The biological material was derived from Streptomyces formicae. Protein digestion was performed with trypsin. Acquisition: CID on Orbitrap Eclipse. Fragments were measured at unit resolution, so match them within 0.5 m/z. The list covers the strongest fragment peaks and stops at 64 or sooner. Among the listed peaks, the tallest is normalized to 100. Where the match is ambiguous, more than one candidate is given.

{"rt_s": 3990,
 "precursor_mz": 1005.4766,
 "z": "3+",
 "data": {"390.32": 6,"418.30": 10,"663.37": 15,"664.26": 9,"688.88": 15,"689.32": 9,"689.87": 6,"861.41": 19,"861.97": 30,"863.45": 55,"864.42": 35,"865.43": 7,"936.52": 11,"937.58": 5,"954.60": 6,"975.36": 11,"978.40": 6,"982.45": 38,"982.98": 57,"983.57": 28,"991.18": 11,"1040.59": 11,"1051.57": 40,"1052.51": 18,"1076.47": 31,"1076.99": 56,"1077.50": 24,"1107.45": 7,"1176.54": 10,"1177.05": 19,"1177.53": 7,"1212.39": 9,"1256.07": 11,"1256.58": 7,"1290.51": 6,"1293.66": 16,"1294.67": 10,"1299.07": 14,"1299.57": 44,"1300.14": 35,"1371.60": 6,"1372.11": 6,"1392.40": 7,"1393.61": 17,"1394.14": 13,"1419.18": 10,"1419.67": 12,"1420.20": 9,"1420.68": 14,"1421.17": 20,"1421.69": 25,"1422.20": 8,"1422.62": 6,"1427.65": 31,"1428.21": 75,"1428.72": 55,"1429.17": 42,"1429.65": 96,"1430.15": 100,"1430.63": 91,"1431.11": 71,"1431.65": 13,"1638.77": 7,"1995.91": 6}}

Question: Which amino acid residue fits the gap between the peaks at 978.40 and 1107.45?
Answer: The separation is 129.05, consistent with glutamate (E) at residue mass 129.04.

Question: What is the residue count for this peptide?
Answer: Residues: 24.

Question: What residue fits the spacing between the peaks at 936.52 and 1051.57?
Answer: Here the gap is 115.05, a match for aspartate (D) with its residue mass of 115.03.

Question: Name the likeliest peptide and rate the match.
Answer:
- [+304.2071]-LSSSQEDLESEELREDAETAGC[+57.0215]VR (99%)

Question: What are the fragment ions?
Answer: 1076.99: b16++; 863.45: y8; 1299.57: y23++; 1051.57: b7; 982.45: y17++; 864.42: y8 isotope; 861.41: y15++; 1177.05: b18++; 1052.51: b7 isotope; 1293.66: b9; 663.37: y6; 688.88: y12++; 1420.68: b23++; 936.52: b6; 1294.67: b9 isotope; 418.30: b1; 1212.39: y21++; 664.26: y6 isotope; 1638.77: b12; 1107.45: y10; 1371.60: b22++; 978.40: y9; 390.32: a1; 954.60: b14++; 937.58: b6 isotope

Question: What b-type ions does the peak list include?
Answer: b1, b6, b7, b9, b12, b14, b16, b18, b22 and b23.